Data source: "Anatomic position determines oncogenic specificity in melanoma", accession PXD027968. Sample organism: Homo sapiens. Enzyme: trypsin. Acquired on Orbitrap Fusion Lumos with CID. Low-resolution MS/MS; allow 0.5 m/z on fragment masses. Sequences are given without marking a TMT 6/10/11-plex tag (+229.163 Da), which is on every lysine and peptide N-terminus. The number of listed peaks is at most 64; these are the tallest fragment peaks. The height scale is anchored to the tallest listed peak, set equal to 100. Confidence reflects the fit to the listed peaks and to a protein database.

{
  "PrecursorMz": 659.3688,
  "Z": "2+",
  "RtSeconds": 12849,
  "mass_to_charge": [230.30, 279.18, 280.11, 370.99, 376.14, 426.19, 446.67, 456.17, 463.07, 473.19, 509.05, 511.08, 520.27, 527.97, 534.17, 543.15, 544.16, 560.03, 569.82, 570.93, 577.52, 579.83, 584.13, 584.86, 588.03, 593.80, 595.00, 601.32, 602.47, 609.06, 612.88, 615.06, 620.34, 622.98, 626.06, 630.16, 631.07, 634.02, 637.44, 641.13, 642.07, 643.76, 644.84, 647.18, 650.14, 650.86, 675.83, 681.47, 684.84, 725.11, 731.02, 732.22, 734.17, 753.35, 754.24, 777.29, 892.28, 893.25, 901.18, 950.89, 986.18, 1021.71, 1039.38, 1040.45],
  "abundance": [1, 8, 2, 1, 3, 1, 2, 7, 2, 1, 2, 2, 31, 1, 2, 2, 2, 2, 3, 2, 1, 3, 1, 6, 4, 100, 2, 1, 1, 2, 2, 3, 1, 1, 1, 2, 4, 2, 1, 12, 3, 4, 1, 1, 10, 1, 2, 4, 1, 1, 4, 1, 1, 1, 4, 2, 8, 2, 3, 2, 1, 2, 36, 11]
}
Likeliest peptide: LLSSFDFFL - near certain
Mods: only the fixed ones
Elemental formula: C63[13C]4H97N10[15N]O16
Theoretical neutral mass: 1316.7219 Da
Precursor neutral mass: 1316.723 Da
Specificity: one end was not made by the enzyme
Order taken from the database: L1-L2, S3-D6, F8-L9
Peak labels: 279.18 y_2, 456.17 b_2, 650.14 precursor-H2O 2+, 892.28 b_6, 893.25 b_6 iso1, 1039.38 b_7, 1040.45 b_7 iso1